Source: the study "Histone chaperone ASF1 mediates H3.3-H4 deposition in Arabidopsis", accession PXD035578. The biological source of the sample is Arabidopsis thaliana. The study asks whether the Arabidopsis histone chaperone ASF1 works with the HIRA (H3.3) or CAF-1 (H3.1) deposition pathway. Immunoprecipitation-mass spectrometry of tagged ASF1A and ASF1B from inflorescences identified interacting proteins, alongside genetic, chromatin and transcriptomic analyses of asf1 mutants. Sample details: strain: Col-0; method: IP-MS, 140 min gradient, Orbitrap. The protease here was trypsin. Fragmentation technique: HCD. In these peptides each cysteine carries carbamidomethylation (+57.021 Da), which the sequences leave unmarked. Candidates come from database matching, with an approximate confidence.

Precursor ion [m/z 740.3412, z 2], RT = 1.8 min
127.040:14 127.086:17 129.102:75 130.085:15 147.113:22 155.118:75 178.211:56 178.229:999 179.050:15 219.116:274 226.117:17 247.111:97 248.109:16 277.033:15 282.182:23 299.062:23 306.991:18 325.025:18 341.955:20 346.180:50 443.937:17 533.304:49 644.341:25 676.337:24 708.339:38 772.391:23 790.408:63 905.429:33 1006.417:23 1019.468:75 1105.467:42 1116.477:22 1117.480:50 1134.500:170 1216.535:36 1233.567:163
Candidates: {"M[+15.9949]VVDNDEQGSNKK": 0.99}
Modified residues: oxidation on M1
Molecular formula: C58H98N18O25S
Monoisotopic mass: 1478.6671 Da
Mass error: +0.5 ppm
Residues whose order the peaks leave open: M1-V2, E7-Q8, G9-K12
Ions assigned:
129.102 → y1-H2O
130.085 → y1-NH3
147.113 → y1
219.116 → a2
247.111 → b2
282.182 → b3-CH4SO
346.180 → b3
533.304 → y5
644.341 → y6-NH3
708.339 → precursor-CH4SO 2+
772.391 → y7-H2O
790.408 → y7
905.429 → y8
1019.468 → y9
1117.480 → y10-NH3
1134.500 → y10
1216.535 → y11-NH3
1233.567 → y11